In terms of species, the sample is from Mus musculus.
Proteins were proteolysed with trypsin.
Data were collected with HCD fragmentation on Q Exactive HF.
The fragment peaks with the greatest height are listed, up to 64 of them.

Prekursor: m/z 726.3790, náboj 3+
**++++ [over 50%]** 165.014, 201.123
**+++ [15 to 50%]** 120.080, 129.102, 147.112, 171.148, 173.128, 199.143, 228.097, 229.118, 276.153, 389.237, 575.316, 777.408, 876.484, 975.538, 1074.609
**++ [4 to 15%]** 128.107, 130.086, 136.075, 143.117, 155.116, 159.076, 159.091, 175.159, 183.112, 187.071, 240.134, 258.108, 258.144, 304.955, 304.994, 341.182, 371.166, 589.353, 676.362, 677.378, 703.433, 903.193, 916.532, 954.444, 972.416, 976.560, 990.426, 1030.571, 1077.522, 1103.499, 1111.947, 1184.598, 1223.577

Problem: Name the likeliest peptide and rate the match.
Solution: ASSLGSETAEGIVVVTTWIEK, 99%

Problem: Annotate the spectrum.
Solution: y1-H2O at 129.10, y1-NH3 at 130.09, y1 at 147.11, b2 at 159.08, imm(W) at 159.09, int. VV-CO at 171.15, int. SL-CO at 173.13, int. SL-H2O at 183.11, int. EG at 187.07, int. VV at 199.14, int. SL at 201.12, b3-H2O at 228.10, int. AEG at 258.11, y2-H2O at 258.14, y2 at 276.15, b4-H2O at 341.18, y3 at 389.24, y4 at 575.32, y5 at 676.36, y6 at 777.41, y7 at 876.48, b11-H2O at 972.42, y8 at 975.54, b11 at 990.43, y9 at 1074.61, b12 at 1103.50

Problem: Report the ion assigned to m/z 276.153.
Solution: The peak at m/z 276.153 is y2: the last 2 residues (EK), charge 1+.

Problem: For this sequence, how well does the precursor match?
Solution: The calculated value is m/z 726.3827, and the resulting error is -5.1 ppm.

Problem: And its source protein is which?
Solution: RNA N(6)-adenosine-methyltransferase METTL16 (Mettl16, Q9CQG2), residues 328 to 348.

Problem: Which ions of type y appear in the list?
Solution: y1, y2, y3, y4, y5, y6, y7, y8 and y9.